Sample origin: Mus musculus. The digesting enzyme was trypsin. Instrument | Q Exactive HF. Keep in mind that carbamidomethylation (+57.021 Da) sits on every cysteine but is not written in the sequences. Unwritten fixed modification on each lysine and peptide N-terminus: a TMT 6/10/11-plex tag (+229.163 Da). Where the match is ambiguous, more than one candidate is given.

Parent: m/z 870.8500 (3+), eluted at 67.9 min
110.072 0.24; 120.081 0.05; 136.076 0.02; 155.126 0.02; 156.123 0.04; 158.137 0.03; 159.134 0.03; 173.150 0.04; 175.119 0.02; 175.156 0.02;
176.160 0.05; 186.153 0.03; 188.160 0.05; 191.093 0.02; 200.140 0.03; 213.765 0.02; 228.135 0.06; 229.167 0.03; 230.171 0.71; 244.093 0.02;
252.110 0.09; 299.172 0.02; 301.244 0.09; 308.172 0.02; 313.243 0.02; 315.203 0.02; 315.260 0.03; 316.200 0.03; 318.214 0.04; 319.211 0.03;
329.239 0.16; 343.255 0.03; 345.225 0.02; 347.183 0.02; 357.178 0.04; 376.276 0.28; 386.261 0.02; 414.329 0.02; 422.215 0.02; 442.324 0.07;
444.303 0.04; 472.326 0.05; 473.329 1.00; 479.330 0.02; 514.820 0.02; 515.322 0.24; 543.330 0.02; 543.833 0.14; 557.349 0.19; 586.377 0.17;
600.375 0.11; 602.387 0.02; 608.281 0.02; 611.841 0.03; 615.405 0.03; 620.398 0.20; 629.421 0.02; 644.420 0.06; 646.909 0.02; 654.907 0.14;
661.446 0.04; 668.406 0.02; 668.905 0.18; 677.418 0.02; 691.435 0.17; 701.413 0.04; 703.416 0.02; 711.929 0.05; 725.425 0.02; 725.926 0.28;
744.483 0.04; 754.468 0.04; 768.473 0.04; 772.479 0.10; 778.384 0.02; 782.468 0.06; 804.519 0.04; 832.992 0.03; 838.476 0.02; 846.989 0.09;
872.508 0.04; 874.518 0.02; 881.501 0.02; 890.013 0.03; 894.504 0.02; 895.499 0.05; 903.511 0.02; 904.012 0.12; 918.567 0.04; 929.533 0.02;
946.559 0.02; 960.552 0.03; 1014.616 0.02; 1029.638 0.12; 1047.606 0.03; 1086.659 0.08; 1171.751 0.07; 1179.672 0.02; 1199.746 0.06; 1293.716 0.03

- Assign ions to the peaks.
  y1 376.276
y2 473.329
y3 620.398
y4 691.435
y5 804.519
y6 918.567
y7 1047.606
b1 329.239
b2 442.324
b3 557.349
b5 1029.638
b5 2+ 515.322
b6 1086.659
b6 2+ 543.833
b7 1199.746
b7 2+ 600.375
b8 2+ 668.905
b9 2+ 725.926
b10 2+ 782.468
b11 2+ 846.989
b12 2+ 904.012
b13 2+ 960.552
y3-H2O 602.387
b11-NH3 2+ 838.476
b12-NH3 2+ 895.499
a1 301.244
a2 414.329
a7 1171.751
internal NL-CO 200.140
internal NL 228.135
internal EN 244.093
internal HN 252.110
internal NIA 299.172
internal GIH 308.172
internal NLE 357.178
internal GIHN 422.215
internal IDK 586.377
imm(H) 110.072
imm(F) 120.081
tag ion 230.171

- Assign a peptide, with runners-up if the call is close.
  * VIDKDGIHNLENIAFPK (very high)

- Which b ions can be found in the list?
  b1, b2, b3, b5, b6, b7, b8, b9, b10, b11, b12 and b13.

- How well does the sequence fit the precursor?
  Computed m/z 870.8456, giving +5.1 ppm error.

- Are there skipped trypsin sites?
  Yes, 1; the enzyme did not cut after K4.